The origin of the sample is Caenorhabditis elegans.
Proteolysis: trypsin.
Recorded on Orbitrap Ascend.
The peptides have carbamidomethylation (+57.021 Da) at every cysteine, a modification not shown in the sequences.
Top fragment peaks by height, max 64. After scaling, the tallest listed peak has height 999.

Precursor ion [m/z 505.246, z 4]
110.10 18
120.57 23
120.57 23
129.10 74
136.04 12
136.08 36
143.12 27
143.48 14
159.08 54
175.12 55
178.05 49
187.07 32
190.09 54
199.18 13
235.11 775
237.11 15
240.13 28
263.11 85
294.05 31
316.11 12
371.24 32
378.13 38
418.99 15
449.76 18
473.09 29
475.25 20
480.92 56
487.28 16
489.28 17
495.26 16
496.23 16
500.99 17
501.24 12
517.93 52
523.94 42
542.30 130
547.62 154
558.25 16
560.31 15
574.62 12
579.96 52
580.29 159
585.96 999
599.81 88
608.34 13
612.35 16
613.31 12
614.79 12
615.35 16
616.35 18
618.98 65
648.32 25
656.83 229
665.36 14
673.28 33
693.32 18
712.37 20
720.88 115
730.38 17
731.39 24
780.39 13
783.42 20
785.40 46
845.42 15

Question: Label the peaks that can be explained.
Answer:
mz,ion
175.12,y1
371.24,y3
449.76,y7^2
542.30,y9^2
599.81,y10^2
656.83,y11^2
720.88,y12^2
480.92,y12^3
785.40,y13^2
523.94,y13^3
547.62,y14^3
585.96,y15^3
618.98,y16^3
263.11,b2
378.13,b3
648.32,y11-NH3^2
712.37,y12-NH3^2
136.04,a1
235.11,a2
500.99,precursor-NH3^4
159.08,internal-DA-CO
187.07,internal-DA
316.11,internal-DAE
501.24,precursor-NH3^4 13C

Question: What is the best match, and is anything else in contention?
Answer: M[Dioxidation]VDAEKNDANIREEPVR (0.85)

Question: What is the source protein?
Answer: Condensin complex subunit 1 (dpy-28, Q9U2M1), residues 1055 to 1071.

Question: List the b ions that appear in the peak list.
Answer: b2 and b3.

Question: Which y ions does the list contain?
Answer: y1, y3, y7, y9, y10, y11, y12, y13, y14, y15 and y16.